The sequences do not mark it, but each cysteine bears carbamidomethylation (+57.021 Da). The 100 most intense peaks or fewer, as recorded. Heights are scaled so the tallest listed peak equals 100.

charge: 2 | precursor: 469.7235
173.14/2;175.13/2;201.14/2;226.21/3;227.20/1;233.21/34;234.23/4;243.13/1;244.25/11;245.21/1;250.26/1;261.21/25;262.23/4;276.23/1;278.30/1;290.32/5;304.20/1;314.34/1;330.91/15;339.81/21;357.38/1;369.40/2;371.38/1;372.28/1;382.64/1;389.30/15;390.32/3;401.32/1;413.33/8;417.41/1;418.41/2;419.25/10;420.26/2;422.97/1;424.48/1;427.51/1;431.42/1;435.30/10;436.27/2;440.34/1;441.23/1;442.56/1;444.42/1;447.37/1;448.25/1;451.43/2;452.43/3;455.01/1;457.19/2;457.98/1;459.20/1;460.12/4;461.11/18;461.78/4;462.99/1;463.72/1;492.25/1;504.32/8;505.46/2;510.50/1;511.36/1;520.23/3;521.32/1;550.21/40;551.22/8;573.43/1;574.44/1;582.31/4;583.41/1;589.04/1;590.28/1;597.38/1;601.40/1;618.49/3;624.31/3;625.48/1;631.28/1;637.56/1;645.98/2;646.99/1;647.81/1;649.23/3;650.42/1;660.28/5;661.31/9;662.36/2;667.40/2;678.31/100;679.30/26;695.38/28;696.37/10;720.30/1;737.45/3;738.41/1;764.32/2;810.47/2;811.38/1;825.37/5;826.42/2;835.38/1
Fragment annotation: {"175.13": "y1", "290.32": "y2", "419.25": "y3", "550.21": "y4", "678.31": "y5", "339.81": "y5 2+", "825.37": "y6", "413.33": "y6 2+", "261.21": "b2", "389.30": "b3", "520.23": "b4", "649.23": "b5", "660.28": "y5-H2O", "661.31": "y5-NH3", "330.91": "y5-H2O 2+", "233.21": "a2", "461.11": "p-H2O 2+", "390.32": "b3 isotope", "420.26": "y3 isotope", "551.22": "y4 isotope", "650.42": "b5 isotope", "662.36": "y5-NH3 isotope", "679.30": "y5 isotope", "826.42": "y6 isotope"}
What it could be:
#1 LFQMEDR 99%
Modified residues: none | Elemental formula: C40H63N11O13S | Mass error: -0.3 ppm | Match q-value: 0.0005 | Order not fixed by the main ion series: none

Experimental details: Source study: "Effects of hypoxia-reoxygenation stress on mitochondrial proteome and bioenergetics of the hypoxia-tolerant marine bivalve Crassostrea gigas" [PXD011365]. Taxonomy: Magallana gigas. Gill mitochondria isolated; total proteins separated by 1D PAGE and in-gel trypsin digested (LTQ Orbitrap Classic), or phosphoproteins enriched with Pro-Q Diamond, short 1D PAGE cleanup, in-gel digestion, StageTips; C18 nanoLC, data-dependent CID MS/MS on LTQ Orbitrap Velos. Conditions of this sample: material: gill mitochondria; extract: phosphoprotein-enriched mitochondrial proteins. The proteins underwent trypsin digestion. Expect fragment mass errors of up to 0.5 m/z.